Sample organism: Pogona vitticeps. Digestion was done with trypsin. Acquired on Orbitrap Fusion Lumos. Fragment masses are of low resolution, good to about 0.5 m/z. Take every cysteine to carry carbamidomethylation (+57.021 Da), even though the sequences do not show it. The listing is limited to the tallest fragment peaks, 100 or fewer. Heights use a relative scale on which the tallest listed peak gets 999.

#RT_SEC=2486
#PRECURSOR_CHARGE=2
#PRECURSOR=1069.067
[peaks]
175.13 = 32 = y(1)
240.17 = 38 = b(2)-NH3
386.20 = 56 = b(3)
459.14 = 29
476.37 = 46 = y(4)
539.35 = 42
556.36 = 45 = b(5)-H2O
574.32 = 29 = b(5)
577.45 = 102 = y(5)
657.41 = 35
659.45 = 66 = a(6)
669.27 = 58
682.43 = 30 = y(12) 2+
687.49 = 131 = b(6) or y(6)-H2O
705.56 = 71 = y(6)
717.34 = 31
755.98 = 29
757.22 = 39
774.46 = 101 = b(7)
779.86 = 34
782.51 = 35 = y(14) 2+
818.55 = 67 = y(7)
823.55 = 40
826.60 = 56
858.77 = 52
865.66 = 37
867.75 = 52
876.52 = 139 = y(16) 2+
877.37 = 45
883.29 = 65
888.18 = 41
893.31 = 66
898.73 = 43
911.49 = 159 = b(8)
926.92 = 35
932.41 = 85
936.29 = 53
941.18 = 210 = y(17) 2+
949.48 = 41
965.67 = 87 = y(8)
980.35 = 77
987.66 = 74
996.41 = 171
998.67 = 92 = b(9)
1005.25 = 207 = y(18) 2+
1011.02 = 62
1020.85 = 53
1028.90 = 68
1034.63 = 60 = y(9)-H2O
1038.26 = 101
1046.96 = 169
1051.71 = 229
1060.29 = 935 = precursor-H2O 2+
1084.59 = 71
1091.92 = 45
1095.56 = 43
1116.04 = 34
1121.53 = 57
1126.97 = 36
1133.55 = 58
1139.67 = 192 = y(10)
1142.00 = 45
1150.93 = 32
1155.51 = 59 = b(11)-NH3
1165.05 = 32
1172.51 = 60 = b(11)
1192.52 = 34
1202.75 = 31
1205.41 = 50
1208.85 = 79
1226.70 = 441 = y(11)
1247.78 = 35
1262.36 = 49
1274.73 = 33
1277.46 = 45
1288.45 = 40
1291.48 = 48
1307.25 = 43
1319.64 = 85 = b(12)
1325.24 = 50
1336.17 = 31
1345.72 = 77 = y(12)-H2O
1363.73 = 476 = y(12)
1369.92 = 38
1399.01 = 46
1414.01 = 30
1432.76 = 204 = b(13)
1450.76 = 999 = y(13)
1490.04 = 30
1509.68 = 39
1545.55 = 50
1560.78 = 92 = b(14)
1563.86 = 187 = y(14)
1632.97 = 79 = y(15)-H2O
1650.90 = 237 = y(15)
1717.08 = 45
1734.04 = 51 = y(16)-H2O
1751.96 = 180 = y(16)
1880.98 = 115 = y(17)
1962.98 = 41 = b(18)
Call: KQETSISHSSSFLKTTSIR, 99%
PTMs: none | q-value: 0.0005 | Source protein: LIM domain-binding protein 3 isoform X1 (LDB3, A0A6J0ULN4) | Protein's organism: Pogona vitticeps | Order taken from the database: T16-I18